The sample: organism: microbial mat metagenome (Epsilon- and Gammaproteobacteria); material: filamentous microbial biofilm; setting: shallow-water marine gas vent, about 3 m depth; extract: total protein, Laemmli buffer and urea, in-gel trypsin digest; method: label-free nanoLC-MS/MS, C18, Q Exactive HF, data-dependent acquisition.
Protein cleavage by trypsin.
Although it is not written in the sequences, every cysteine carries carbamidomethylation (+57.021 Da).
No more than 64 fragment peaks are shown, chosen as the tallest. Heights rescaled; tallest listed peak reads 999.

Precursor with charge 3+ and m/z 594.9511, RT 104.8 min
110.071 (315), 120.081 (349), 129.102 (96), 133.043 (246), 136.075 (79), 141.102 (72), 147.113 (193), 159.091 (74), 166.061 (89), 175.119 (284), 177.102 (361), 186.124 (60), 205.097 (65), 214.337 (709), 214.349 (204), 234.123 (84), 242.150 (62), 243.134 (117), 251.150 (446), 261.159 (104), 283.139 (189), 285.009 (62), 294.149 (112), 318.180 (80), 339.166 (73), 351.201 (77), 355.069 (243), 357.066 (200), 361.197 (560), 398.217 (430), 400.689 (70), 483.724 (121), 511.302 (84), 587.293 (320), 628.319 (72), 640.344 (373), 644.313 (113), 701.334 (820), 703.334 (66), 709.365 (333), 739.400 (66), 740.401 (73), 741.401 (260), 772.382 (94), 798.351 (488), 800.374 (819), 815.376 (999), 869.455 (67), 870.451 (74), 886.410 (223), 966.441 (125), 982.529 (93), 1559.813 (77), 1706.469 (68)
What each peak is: 815.376 y7, 701.334 y6, 800.374 b6, 361.197 y2, 798.351 y7-NH3, 251.150 b2, 398.217 b3, 640.344 b5, 120.081 immonium F, 587.293 y4, 110.071 immonium H, 175.119 y1, 133.043 immonium C(cam), 886.410 y8, 283.139 int. PAN, 966.441 y9-NH3, 483.724 y9-NH3^2, 243.134 int. LE, 644.313 y5, 294.149 y4^2, 261.159 int. FL, 772.382 a6, 511.302 b4, 159.091 immonium W, 400.689 b6^2
Possible sequences:
1. IHFLECPANGGPEWR - 0.99
PTMs: only the fixed ones | Calculated monoisotopic mass: 1781.8308 Da | Explained intensity: 66% | Bond coverage: 12 of 14 | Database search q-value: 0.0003 | Stretches of unproven order: I1-H2, P12-E13